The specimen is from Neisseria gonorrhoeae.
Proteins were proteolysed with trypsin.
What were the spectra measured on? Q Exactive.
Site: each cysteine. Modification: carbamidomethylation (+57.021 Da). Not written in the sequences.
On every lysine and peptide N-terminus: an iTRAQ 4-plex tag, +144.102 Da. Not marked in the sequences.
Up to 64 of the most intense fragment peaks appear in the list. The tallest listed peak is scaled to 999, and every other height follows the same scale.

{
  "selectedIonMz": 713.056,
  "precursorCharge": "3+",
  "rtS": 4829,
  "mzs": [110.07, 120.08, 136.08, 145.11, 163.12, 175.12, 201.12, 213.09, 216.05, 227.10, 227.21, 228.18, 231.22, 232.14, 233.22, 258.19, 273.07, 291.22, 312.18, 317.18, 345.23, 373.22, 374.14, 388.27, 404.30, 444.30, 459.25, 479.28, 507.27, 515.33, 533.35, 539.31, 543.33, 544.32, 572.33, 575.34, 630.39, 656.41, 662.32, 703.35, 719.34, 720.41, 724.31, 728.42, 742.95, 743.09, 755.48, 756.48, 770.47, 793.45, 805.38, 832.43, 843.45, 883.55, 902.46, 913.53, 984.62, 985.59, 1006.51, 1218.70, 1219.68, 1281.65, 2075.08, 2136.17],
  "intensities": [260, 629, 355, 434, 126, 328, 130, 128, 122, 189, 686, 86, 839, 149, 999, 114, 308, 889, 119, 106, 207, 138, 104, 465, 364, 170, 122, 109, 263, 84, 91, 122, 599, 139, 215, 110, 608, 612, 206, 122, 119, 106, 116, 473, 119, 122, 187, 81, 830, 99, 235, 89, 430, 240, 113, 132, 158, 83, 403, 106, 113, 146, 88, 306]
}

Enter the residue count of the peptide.
Its length is 17 residues.

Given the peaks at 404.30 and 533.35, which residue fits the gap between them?
Spacing 129.05 -> glutamate (E), residue mass 129.04.

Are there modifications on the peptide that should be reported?
Reportable modification: yes; oxidation on M9.

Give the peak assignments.
291.22: y1+
404.30: y2+
533.35: y3+
630.39: y4+
793.45: y5+
258.19: b1+
543.33: b4+
656.41: b5+
755.48: b6+
883.55: b7+
515.33: y3-H2O+
136.08: imm. Y
145.11: whole tag

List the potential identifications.
#1 LVADLVQEM(ox)GGAYPELK | 0.99

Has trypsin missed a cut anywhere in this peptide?
It has none.

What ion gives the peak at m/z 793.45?
m/z 793.45 = y5+; the last 5 residues (YPELK), charge 1+.